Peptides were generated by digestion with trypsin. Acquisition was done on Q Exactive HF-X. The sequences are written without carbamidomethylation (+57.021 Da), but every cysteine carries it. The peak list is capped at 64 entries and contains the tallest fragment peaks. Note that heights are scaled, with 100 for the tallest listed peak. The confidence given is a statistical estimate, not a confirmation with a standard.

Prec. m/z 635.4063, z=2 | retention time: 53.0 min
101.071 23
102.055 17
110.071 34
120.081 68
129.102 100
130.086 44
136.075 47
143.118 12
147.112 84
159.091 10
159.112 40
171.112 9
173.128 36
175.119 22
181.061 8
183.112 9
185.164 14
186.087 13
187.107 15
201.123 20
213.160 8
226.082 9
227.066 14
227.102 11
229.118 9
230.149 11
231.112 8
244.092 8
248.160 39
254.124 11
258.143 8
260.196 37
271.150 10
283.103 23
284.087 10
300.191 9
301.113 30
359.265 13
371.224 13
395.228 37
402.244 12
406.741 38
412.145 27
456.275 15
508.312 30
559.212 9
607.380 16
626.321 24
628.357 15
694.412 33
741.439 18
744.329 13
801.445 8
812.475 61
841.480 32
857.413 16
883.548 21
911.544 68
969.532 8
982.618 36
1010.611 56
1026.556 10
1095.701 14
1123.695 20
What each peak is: 147.112 -> y1 +K, 260.196 -> y2 +L, 359.265 -> y3 +V, 271.150 -> b2 +NR, 628.357 -> b5 +PFL, 741.439 -> b6 +I, 371.224 -> b6(2+), 812.475 -> b7 +A, 406.741 -> b7(2+), 911.544 -> b8 +V, 456.275 -> b8(2+), 1010.611 -> b9 +V, 1123.695 -> b10 +L, 129.102 -> y1-18, 130.086 -> y1-17, 254.124 -> b2-17, 883.548 -> a8, 982.618 -> a9, 1095.701 -> a10, 120.081 -> imm. F
Likeliest peptide: NRPFLIAVVLK
Confidence in the match: confident
Competing matches: none in contention
Mods: none
Elemental formula: C61H104N16O13
Precursor mass error: +0.9 ppm
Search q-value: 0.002